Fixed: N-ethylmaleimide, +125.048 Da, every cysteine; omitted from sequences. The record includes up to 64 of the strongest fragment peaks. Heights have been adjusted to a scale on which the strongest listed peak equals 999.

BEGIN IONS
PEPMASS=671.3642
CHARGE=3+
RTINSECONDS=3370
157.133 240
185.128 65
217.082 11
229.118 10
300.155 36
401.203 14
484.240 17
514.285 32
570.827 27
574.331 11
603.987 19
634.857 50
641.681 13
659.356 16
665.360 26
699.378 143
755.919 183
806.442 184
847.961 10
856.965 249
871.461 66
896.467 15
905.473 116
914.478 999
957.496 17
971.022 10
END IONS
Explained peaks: 914.478 is y16^2+ | 856.965 is y15^2+ | 157.133 is a2 | 806.442 is y14^2+ | 755.919 is y13^2+ | 699.378 is y12^2+ | 905.473 is y16-H2O^2+ | 871.461 is y8 | 185.128 is b2 | 634.857 is y11^2+ | 300.155 is b3 | 514.285 is y9^2+ | 570.827 is y10^2+ | 665.360 is prec-H2O^3+ | 484.240 is b5-H2O | 401.203 is b4 | 574.331 is y5 | 217.082 is int DT | 971.022 is y17^2+ | 847.961 is y15-H2O^2+ | 229.118 is int ID
What it could be:
* AIDTTLEQLRPAEAQTVR (0.99)
Chemical formula: C85H146N26O30
Theoretical neutral mass: 2011.0698 Da
Intensity explained: 97%
Bond coverage: 11 of 17

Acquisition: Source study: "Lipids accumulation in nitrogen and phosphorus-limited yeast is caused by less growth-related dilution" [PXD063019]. The study's record names Yarrowia lipolytica and Rhodotorula toruloides. Sample details: strain: IFO0880; material: cells; method: label-free data-dependent acquisition, Orbitrap Fusion Lumos. The protein sample was treated with trypsin for digestion. The experiment used HCD for fragmentation.